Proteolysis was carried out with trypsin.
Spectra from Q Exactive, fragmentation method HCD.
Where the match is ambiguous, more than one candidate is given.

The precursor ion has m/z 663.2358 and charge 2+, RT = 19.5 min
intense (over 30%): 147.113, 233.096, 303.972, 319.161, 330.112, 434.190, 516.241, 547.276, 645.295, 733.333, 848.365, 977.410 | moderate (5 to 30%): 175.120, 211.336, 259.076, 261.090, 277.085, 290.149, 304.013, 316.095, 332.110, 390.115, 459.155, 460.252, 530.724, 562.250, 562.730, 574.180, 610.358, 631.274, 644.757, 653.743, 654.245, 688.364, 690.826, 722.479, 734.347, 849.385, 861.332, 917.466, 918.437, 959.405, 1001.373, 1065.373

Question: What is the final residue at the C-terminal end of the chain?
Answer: Arginine [R].

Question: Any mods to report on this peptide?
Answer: Modified: yes (oxidation on M4).

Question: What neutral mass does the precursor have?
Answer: The m/z less the proton mass (1.00728), all multiplied by 2, is 1324.457 Da.

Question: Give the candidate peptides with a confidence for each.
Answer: MEGM(ox)DDDPEDR
Probability correct: 95%
Alternative assignments: M(ox)EGMDDDPEDR (5%)

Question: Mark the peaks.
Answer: 175.120 y1 | 233.096 a2 | 261.090 b2 | 290.149 y2 | 516.241 y4 | 631.274 y5 | 654.245 parent-H2O²⁺ | 861.332 y7 | 1065.373 y9

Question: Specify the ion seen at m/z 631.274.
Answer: m/z 631.274 represents y5, namely the last 5 residues (DPEDR), charge 1+.

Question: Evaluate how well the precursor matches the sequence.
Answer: The m/z should be 663.2346 in theory, so the error is +1.7 ppm.